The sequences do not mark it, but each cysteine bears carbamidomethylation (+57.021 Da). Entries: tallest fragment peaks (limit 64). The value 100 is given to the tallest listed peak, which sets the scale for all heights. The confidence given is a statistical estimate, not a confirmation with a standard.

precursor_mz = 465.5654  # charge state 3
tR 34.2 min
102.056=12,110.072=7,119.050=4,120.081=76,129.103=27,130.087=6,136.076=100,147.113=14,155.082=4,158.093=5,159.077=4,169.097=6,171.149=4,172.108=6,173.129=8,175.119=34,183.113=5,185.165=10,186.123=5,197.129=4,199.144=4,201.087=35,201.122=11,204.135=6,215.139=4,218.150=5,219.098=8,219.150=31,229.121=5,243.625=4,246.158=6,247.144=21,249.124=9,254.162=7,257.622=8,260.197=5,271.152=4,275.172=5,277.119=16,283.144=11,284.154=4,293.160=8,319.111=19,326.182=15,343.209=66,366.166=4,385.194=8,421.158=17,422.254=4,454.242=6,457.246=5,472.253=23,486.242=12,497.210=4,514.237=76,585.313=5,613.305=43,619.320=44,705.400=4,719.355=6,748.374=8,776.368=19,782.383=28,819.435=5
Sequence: NRNEVYFEPAR (confidence 0.99)
Modified residues: none
Mass error: +0.4 ppm
Backbone bonds with an ion: 9 of 10
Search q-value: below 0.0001
From protein: RxLR effector candidate protein (Esi_0007_0147, D8LRS8)
Position in protein: 273-283
Order taken from the database: N1-R2
Identified fragments: Imm-E (102.056) | Imm-F (120.081) | Imm-Y (136.076) | y1-NH3 (158.093) | internal-PA (169.097) | y3 2+ (172.108) | y1 (175.119) | y2 (246.158) | internal-FE-CO (249.124) | b4 2+ (257.622) | b2 (271.152) | internal-FE (277.119) | y3-NH3 (326.182) | y3 (343.209) | b3 (385.194) | y4-H2O (454.242) | y4 (472.253) | a4 (486.242) | b4-NH3 (497.210) | b4 (514.237) | a5 (585.313) | b5 (613.305) | y5 (619.320) | a6 (748.374) | b6 (776.368) | y6 (782.383)

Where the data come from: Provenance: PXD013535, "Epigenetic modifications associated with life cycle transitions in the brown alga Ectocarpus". Biological source: Ectocarpus siliculosus. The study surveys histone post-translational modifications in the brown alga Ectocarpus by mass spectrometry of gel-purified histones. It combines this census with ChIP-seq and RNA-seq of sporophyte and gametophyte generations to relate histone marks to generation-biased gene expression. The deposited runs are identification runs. Conditions of this sample: strain: Ec32; material: histones from isolated nuclei; extract: acid-extracted histones, SDS-PAGE gel band, protease digest. enzyme=trypsin. Spectra from Q Exactive HF-X, fragmentation method HCD.